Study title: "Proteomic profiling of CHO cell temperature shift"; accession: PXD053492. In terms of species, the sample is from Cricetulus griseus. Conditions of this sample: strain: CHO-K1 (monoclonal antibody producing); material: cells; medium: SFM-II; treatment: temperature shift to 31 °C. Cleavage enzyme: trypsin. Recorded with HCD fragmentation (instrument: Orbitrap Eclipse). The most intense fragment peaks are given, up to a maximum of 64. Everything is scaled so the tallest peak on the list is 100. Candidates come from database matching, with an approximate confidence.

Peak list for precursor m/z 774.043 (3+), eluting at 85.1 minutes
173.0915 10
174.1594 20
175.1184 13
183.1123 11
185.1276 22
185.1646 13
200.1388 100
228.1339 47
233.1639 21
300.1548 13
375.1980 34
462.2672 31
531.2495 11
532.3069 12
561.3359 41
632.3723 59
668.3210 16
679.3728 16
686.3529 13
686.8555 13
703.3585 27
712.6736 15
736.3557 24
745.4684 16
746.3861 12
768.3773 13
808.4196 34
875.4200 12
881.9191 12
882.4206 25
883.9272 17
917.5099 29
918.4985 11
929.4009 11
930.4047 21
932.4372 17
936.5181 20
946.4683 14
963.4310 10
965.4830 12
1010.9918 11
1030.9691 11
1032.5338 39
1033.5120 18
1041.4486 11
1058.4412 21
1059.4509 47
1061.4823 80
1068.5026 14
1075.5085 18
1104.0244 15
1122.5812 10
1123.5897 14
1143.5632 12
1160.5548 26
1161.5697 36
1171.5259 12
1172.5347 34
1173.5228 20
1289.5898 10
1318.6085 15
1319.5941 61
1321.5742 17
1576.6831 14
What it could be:
* IADEKYN[Deamidated]DTFWKEFGTNIK | 0.50
Observed mass: 2319.107 Da
Assigned peaks: 185.1276 -> b2 | 300.1548 -> b3 | 532.3069 -> y5 | 679.3728 -> y6 | 712.6736 -> y17 3+ | 768.3773 -> precursor-NH3 3+ | 808.4196 -> y7 | 882.4206 -> y14 2+ | 918.4985 -> y8-H2O | 936.5181 -> y8 | 946.4683 -> y15 2+ | 1010.9918 -> y16 2+ | 1030.9691 -> b17 2+ | 1068.5026 -> y17 2+ | 1104.0244 -> y18 2+ | 1122.5812 -> y9 | 1123.5897 -> y9 13C